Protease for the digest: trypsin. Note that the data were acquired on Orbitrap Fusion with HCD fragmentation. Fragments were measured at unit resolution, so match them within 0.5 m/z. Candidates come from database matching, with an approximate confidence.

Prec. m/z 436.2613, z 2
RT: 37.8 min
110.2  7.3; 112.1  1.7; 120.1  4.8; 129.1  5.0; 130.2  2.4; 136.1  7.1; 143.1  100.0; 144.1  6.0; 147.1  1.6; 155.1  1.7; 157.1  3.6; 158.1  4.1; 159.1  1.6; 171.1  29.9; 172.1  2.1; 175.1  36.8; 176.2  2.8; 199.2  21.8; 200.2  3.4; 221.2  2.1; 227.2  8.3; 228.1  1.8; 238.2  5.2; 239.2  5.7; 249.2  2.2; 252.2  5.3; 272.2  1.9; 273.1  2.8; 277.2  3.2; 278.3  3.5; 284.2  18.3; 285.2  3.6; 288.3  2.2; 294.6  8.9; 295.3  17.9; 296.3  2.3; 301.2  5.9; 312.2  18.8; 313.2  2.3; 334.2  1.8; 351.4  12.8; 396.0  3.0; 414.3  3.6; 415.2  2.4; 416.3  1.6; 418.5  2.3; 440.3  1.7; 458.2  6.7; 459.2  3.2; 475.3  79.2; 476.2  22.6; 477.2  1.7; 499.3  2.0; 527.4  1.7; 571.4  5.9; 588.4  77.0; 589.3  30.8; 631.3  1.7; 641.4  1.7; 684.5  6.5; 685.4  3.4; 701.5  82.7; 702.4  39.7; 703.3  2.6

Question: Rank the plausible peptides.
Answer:
1. GILLYHR | near certain

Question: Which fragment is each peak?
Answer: 175.1 y1+ | 312.2 y2+ | 475.3 y3+ | 588.4 y4+ | 294.6 y4++ | 701.5 y5+ | 351.4 y5++ | 171.1 b2+ | 284.2 b3+ | 157.1 y1-H2O+ | 158.1 y1-NH3+ | 458.2 y3-NH3+ | 571.4 y4-NH3+ | 684.5 y5-NH3+ | 143.1 a2+ | 110.2 imm(H) | 136.1 imm(Y) | 476.2 y3+ isotope | 589.3 y4+ isotope | 685.4 y5-NH3+ isotope | 702.4 y5+ isotope

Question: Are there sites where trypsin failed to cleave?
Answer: No missed cleavages.

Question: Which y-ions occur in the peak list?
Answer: y1, y2, y3, y4 and y5.